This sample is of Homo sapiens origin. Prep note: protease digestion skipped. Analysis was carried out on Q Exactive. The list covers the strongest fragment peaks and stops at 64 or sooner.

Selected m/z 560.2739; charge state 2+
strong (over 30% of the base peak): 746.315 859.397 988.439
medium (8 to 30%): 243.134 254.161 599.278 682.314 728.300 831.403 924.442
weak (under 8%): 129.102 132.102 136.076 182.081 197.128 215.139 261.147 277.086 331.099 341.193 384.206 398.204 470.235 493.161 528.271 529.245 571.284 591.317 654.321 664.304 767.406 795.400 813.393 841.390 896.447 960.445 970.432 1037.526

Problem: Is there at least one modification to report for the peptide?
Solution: Yes, modified as follows: oxidation on M6.

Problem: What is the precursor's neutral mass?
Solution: Computed: 1118.533 Da. Method: (m/z − 1.00728) × 2.

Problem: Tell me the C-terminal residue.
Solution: Leucine or isoleucine, written L/I.

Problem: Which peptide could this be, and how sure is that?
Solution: RPSEEM[+15.9949]LEL
Confidence: confident, 99%

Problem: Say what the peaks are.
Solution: 132.102 = y1 +L, 261.147 = y2 +E, 254.161 = b2 +RP, 341.193 = b3 +S, 470.235 = b4 +E, 599.278 = b5 +E, 746.315 = b6 +M[+15.9949], 859.397 = b7 +L, 988.439 = b8 +E, 243.134 = y2-H2O, 682.314 = b6-CH4SO, 728.300 = b6-H2O, 795.400 = b7-CH4SO, 841.390 = b7-H2O, 924.442 = b8-CH4SO, 970.432 = b8-H2O, 571.284 = a5, 831.403 = a7, 960.445 = a8, 528.271 = precursor-CH4SO++, 277.086 = internal EM[+15.9949], 493.161 = internal SEEM[+15.9949]

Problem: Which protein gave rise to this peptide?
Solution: PALM2-AKAP2 fusion protein (PALM2AKAP2, Q9Y2D5), residues 441 to 449.

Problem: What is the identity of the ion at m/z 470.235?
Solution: m/z 470.235 corresponds to b4, i.e. the first 4 residues (RPSE), charge 1+.

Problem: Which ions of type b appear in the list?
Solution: b2, b3, b4, b5, b6, b7 and b8.